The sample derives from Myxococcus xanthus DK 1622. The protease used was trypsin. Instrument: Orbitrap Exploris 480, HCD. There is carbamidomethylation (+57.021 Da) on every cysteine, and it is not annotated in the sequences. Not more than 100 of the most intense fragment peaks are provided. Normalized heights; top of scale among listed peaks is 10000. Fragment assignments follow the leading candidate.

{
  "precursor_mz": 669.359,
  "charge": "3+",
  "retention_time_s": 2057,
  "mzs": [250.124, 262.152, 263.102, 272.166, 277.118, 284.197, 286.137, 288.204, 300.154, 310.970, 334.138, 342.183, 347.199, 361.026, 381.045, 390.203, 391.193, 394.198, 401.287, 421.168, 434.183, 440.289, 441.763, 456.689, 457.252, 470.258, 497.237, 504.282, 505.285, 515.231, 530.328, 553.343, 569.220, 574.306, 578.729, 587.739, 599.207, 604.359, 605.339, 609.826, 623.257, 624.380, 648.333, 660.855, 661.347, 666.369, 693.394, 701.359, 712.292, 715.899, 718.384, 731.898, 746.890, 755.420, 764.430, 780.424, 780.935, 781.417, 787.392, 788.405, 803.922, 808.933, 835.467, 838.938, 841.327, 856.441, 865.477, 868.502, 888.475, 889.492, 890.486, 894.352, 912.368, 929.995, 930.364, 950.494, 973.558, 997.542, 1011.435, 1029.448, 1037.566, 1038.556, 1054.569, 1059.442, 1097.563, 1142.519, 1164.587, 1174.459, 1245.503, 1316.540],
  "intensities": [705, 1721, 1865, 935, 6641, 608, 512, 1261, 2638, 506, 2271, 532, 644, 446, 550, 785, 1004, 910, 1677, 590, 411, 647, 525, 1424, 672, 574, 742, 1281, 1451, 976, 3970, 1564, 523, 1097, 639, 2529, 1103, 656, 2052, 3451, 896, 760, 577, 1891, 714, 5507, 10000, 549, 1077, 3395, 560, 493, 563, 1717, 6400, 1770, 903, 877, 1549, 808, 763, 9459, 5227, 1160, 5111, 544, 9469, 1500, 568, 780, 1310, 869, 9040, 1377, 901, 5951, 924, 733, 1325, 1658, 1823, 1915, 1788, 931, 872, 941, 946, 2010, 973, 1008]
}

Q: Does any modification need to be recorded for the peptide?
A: No.

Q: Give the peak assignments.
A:
262.15 → y2+
391.19 → y3+
574.31 → y10++
609.83 → y11++
666.37 → y12++
715.90 → y13++
780.42 → y14++
808.93 → y15++
865.48 → y16++
930.00 → y17++
277.12 → b2+
390.20 → b3+
284.20 → int(VIA)
286.14 → int(GEV)
300.15 → int(ELG)

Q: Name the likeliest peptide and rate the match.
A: FELGEVIATSALLRDESR
Certainty: very high

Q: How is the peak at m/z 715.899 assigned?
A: The signal at m/z 715.899 corresponds to y13++, namely the last 13 residues (VIATSALLRDESR), charge 2+.

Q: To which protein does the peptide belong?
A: succinate dehydrogenase (sdhA, Q1D6J1), residues 541 to 558.

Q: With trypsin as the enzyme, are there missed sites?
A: It contains 1, located after R14.